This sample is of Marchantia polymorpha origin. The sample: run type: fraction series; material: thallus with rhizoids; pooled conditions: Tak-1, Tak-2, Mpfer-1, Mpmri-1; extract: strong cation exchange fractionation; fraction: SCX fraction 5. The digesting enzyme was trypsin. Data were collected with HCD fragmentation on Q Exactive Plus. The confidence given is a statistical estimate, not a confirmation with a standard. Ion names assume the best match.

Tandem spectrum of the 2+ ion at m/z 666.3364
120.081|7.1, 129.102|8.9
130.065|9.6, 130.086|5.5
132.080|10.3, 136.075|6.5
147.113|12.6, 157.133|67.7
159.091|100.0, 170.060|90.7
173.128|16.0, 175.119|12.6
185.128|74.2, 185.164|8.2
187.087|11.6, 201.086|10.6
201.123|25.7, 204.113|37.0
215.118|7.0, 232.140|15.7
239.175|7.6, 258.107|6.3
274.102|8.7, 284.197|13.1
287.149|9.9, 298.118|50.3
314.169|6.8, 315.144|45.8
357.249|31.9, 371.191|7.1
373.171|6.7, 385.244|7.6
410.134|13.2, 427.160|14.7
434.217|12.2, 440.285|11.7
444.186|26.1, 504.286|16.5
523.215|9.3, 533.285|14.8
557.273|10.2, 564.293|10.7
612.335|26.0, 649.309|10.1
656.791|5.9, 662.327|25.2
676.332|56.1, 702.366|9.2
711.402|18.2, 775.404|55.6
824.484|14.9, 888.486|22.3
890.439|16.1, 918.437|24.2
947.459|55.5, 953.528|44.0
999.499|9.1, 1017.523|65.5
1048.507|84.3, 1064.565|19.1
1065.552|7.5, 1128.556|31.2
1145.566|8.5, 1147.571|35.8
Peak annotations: {"147.113": "y1 +K", "357.249": "y3 +PL", "504.286": "y4 +M[+15.9949]", "676.332": "y6 +GD", "775.404": "y7 +V", "888.486": "y8 +L", "1017.523": "y9 +E", "315.144": "b2 +WQ", "444.186": "b3 +E", "557.273": "b4 +L", "129.102": "y1-H2O", "130.086": "y1-NH3", "440.285": "y4-CH4SO", "612.335": "y6-CH4SO", "711.402": "y7-CH4SO", "824.484": "y8-CH4SO", "953.528": "y9-CH4SO", "1128.556": "y10-NH3", "564.293": "y10-H2O^2", "298.118": "b2-NH3", "427.160": "b3-NH3", "287.149": "a2", "371.191": "int QEL", "159.091": "W immonium"}
Peptide: WQELVGDM[+15.9949]PLK
Assignment confidence: 99%
Elemental formula: C60H94N14O18S
Monoisotopic mass: 1330.6591 Da
Precursor error: -0.7 ppm
Bonds covered: 7 of 10
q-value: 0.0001
Organism: Marchantia polymorpha
Precursor neutral mass: 1330.658 Da
Residues whose order the peaks leave open: W1-Q2, G6-D7, P9-L10